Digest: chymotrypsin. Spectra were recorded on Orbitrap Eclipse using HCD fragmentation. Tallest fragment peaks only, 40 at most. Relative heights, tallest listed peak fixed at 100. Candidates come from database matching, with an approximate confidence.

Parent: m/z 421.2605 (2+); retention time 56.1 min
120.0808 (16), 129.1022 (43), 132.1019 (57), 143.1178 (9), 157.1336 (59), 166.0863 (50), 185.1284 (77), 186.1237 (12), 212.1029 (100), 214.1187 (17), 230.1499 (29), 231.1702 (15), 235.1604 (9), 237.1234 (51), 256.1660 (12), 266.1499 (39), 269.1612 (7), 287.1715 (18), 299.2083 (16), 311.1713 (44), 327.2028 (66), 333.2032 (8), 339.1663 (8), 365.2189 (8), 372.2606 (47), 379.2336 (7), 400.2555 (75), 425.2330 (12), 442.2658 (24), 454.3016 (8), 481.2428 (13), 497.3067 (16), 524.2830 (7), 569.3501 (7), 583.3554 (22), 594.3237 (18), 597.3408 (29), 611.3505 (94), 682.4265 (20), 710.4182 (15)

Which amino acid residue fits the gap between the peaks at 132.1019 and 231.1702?
The residue matching the gap of 99.0683 is valine (V), residue mass 99.0684.

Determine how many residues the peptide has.
8 amino acid residues.

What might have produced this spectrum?
TKGIPNVL - high

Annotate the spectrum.
b6 611.3505, b4 400.2555, y3-H2O 327.2028, y1 132.1019, a4 372.2606, internal PNV 311.1713, b2 230.1499, y4 442.2658, a6 583.3554, a7 682.4265, b3 287.1715, b6-NH3 594.3237, b5 497.3067, internal KGI 299.2083, y2 231.1702, b7 710.4182, b3-H2O 269.1612

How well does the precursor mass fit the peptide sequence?
theoretical_mz=421.2607; error=-0.5 ppm.

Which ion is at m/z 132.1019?
Peak at m/z 132.1019, assigned y1: the last residue (L), charge 1+.

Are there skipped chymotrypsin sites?
No site was missed.